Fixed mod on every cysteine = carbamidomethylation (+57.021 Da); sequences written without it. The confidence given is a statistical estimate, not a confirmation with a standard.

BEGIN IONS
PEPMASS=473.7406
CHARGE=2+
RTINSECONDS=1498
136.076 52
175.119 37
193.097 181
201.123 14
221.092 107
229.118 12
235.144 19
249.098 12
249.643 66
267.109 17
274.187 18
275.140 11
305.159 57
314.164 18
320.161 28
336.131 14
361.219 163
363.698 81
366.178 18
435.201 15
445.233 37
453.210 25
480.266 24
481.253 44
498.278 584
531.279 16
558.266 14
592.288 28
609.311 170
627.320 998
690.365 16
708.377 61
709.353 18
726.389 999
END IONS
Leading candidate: GYVEHSVR
Match probability: 99%
Elemental formula: C41H63N13O13
Calculated mass: 945.4668 Da
Explained intensity: 96%
Bonds covered: 7 of 7
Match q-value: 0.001
Protein match: Haptoglobin (HP, P00738)
Taxon: Homo sapiens
Neutral mass: 945.467 Da
Explained peaks: 175.119 y1 +R, 274.187 y2 +V, 361.219 y3 +S, 498.278 y4 +H, 249.643 y4(2+), 627.320 y5 +E, 314.164 y5(2+), 726.389 y6 +V, 363.698 y6(2+), 445.233 y7(2+) +Y, 221.092 b2 +GY, 320.161 b3 +V, 480.266 y4-H2O, 481.253 y4-NH3, 609.311 y5-H2O, 305.159 y5-H2O(2+), 708.377 y6-H2O, 193.097 a2, 201.123 int. VE-CO, 229.118 int. VE, 249.098 int. EH-H2O, 267.109 int. EH, 366.178 int. VEH, 453.210 int. VEHS, 136.076 Y immonium

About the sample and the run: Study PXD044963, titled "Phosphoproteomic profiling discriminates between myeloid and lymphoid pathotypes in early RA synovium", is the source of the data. Sample organism: Homo sapiens. Recorded for this sample: material: synovial tissue biopsy; clinical group: rheumatoid arthritis, lymphoid pathotype; treatment: none (treatment-naive); extract: total proteome. Digest: trypsin. Spectra were acquired on Q Exactive.